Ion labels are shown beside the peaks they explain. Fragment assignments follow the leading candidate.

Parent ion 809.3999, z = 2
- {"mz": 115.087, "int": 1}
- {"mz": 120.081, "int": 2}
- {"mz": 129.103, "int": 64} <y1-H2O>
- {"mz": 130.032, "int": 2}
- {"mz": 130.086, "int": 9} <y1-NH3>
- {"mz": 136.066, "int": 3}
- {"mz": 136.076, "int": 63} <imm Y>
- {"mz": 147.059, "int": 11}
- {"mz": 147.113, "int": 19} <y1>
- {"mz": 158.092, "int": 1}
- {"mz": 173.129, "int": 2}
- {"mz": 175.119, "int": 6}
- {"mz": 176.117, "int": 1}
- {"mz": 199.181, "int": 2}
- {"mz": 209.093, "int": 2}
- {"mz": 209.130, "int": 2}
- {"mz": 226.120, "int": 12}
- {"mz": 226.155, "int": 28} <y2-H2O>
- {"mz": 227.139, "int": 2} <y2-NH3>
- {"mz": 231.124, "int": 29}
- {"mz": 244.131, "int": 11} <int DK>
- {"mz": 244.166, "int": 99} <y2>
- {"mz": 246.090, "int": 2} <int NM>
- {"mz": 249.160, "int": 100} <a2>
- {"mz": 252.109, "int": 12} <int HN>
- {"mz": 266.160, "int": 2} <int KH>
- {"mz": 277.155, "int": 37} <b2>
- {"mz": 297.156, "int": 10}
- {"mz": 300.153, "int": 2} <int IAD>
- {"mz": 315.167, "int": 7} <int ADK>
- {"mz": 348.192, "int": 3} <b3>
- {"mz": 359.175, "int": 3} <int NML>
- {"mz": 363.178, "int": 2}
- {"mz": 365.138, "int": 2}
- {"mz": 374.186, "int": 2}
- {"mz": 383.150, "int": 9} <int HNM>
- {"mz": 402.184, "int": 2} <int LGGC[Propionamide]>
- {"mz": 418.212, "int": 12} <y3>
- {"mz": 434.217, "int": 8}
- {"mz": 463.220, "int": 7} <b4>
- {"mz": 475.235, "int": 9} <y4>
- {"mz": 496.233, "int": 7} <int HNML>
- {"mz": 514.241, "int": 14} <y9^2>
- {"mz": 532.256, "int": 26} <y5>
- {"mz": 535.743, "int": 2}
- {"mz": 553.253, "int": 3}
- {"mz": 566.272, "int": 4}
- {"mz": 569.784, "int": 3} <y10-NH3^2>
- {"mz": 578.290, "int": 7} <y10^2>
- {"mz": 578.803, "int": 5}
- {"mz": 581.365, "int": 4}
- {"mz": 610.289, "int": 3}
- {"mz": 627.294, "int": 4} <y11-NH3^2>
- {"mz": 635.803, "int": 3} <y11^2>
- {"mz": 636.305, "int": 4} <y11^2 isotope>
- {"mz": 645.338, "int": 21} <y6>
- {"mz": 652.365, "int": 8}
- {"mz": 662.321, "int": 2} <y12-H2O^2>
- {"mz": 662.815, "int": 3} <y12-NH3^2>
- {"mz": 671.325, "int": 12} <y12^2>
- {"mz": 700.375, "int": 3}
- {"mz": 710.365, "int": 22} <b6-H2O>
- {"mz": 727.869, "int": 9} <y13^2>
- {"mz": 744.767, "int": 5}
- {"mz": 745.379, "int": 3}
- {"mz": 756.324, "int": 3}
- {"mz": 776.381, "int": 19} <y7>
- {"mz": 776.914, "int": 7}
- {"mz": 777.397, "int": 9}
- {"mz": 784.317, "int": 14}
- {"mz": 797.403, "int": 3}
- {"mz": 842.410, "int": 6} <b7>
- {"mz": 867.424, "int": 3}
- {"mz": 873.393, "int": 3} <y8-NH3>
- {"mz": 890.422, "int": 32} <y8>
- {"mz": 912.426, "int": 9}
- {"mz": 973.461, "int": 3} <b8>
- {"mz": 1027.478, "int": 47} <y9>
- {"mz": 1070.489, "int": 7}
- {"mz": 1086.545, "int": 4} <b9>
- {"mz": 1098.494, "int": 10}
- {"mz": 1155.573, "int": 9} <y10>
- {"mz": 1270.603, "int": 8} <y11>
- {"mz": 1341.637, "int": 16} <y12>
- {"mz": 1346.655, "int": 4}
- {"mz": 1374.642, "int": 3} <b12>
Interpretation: YIADKHNMLGGC[Propionamide]PK, 75%

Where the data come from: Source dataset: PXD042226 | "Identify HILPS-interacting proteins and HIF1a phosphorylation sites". In terms of species, the sample is from Homo sapiens. Conditions of this sample: material: in vitro kinase reaction (recombinant GST-HIF1a); treatment: kinase: PLK1 K82R (kinase-dead control). The sample was digested using trypsin. The instrument was Q Exactive, and the fragmentation method was HCD.